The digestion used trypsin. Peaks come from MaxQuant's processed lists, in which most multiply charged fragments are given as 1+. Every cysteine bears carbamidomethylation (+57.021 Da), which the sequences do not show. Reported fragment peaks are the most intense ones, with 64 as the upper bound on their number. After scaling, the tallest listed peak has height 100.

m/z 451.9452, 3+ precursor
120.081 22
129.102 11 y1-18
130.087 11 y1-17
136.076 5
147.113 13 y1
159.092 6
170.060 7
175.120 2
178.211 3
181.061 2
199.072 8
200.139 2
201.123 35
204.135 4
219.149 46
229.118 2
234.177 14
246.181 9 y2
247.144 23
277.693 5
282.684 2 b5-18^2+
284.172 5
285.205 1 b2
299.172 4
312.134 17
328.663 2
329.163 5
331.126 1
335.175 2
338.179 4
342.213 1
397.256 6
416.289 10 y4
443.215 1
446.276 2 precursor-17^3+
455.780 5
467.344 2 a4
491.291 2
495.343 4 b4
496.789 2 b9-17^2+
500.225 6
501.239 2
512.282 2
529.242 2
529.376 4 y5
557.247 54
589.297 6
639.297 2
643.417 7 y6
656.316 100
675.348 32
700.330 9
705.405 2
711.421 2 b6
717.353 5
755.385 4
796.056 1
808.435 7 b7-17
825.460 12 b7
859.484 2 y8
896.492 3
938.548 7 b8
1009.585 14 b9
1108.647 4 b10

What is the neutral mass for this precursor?
1352.814 Da, from (m/z − 1.00728) × 3.

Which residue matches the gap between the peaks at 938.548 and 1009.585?
Delta = 71.037; match: alanine (A) (residue mass 71.037).

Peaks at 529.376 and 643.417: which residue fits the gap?
They sit 114.041 apart, and that matches asparagine (N) (residue mass 114.043).

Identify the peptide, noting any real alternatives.
RKPLSENIAVVK (prob. 0.99)

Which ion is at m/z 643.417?
You are looking at y6 at m/z 643.417, which corresponds to the last 6 residues (NIAVVK), charge 1+.